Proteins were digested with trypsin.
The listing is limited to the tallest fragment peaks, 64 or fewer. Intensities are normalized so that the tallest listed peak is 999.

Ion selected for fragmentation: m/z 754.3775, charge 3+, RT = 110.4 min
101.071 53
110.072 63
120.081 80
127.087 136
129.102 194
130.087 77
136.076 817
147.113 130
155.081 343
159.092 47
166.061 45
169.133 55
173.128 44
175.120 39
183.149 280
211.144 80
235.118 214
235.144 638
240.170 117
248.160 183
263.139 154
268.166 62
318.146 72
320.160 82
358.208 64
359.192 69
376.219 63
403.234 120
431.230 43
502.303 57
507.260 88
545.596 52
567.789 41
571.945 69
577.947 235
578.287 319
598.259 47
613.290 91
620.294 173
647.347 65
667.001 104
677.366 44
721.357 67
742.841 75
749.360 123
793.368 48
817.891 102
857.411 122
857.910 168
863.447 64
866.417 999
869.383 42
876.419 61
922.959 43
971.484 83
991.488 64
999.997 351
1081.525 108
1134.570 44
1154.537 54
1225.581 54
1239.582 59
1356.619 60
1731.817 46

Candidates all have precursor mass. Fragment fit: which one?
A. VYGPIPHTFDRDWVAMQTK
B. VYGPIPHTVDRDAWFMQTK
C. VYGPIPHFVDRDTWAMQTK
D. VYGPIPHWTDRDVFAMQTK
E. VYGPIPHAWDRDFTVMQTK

A, sequence VYGPIPHTFDRDWVAMQTK.

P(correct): 0.99
Fragment assignments: y(14)++ at 866.417; imm Y at 136.076; a(2) at 235.144; y(17)++ at 999.997; int GP at 155.081; int PI-CO at 183.149; int PH at 235.118; y(1)-H2O at 129.102; y(2) at 248.160; y(14)-NH3++ at 857.910; b(2) at 263.139; int GP-CO at 127.087; y(1) at 147.113; y(12)++ at 749.360; y(14)-H2O++ at 857.411; y(18)++ at 1081.525; y(17)+++ at 667.001; y(13)++ at 817.891; y(4) at 507.260; y(16)++ at 971.484; b(3) at 320.160; int PI at 211.144; imm F at 120.081; y(1)-NH3 at 130.087; int YGP at 318.146; y(3)-NH3 at 359.192; y(18)+++ at 721.357; y(3)-H2O at 358.208; y(17)-NH3++ at 991.488; y(7) at 863.447; y(3) at 376.219; imm H at 110.072; int GPI at 268.166; imm Q at 101.071; int PHTFD at 598.259; imm W at 159.092; y(14) at 1731.817; y(6) at 677.366; y(9) at 1134.570; int YGPI at 431.230; y(15)++ at 922.959; y(9)++ at 567.789